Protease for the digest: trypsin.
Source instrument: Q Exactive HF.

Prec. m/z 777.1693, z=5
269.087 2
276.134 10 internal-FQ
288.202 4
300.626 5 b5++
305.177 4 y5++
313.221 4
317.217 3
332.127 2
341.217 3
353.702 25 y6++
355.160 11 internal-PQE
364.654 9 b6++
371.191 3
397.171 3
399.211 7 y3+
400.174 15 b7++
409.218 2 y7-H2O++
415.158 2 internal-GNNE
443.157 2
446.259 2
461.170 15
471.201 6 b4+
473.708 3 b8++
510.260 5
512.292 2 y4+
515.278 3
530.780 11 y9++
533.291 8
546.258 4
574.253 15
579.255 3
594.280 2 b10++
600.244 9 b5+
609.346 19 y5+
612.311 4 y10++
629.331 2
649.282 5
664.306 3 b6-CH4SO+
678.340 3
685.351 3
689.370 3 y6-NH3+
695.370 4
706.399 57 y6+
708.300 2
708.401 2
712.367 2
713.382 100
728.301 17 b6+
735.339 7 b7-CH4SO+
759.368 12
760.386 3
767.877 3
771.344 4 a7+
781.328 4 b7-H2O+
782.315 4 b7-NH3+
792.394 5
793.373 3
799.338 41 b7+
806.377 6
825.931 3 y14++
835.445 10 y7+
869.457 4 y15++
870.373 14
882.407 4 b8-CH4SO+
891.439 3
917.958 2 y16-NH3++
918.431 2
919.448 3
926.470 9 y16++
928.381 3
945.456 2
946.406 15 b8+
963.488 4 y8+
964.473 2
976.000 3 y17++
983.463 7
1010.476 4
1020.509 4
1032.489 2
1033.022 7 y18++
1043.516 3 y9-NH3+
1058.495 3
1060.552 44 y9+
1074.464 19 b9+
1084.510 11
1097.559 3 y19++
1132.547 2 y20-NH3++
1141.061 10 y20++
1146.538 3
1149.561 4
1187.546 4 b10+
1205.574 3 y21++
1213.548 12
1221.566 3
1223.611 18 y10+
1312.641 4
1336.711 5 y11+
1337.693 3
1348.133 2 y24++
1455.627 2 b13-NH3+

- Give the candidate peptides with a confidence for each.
  HSM(+15.99)VEQAFQIGNNESENVNSGEKIYPQEPPISHR
P(correct): 99%
Alternatives: none

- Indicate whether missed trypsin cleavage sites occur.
  Missed sites: 1, after K23.

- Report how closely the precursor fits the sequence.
  Calculated m/z: 777.1688; error: +0.7 ppm.

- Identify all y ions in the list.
  y3, y4, y5, y6, y7, y8, y9, y10, y11, y14, y15, y16, y17, y18, y19, y20, y21 and y24.

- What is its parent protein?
  Myosin tail region-interacting protein MTI1 (BBC1, P47068), residues 564 to 597.